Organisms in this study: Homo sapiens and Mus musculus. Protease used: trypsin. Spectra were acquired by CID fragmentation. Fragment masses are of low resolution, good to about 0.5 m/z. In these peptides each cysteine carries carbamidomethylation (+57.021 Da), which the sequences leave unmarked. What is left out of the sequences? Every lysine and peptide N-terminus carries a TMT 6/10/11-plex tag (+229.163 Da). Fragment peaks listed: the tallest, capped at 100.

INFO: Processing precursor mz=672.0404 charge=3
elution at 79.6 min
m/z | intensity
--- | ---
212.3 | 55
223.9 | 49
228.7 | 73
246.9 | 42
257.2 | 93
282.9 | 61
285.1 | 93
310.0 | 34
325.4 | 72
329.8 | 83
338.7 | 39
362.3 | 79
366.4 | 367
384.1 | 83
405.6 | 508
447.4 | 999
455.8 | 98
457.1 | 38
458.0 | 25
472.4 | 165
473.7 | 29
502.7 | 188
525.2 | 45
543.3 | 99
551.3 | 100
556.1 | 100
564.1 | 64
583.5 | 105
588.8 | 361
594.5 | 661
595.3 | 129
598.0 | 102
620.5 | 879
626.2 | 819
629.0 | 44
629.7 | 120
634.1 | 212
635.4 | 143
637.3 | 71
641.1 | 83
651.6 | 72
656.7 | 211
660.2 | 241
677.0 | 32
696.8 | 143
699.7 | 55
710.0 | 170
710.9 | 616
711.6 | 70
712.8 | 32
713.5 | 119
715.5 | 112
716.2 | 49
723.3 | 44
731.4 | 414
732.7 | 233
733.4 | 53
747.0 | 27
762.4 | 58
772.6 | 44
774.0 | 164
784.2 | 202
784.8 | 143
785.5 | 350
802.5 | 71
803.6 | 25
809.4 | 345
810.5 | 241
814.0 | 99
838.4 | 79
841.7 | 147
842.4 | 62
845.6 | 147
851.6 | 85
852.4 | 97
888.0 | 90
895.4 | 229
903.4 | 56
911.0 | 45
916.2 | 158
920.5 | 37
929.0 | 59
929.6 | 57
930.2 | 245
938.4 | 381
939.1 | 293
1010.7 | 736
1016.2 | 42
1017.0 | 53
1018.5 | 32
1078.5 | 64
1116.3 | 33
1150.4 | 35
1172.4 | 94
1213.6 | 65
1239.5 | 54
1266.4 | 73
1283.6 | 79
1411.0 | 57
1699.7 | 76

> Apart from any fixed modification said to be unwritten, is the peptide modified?
Nope.

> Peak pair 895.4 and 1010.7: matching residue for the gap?
The gap amounts to 115.3; the matching residue is aspartate (D) at residue mass 115.0.

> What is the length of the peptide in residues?
Residue count: 13.

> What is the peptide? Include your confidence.
1. LLEFYDTTAHFAK (near certain, 99%)

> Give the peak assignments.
[(447.4, "y2 +AK"), (594.5, "y3 +F"), (731.4, "y4 +H"), (366.4, "y4^2"), (802.5, "y5 +A"), (903.4, "y6 +T"), (502.7, "y7^2 +T"), (715.5, "y10^2 +FYD"), (732.7, "b4"), (895.4, "b5 +Y"), (1010.7, "b6 +D"), (1283.6, "b9 +TTA"), (710.9, "b10^2 +H"), (784.8, "b11^2 +F"), (713.5, "y4-18"), (785.5, "y5-17"), (598.0, "b8-18^2"), (595.3, "y3 iso1"), (803.6, "y5 iso1")]

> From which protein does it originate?
Conserved oligomeric Golgi complex subunit 7 (Cog7, Q3UM29, Mus musculus), residues 314 to 326.

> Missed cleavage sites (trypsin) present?
It has none.

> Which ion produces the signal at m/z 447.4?
m/z 447.4: y2, the last 2 residues (AK), charge 1+.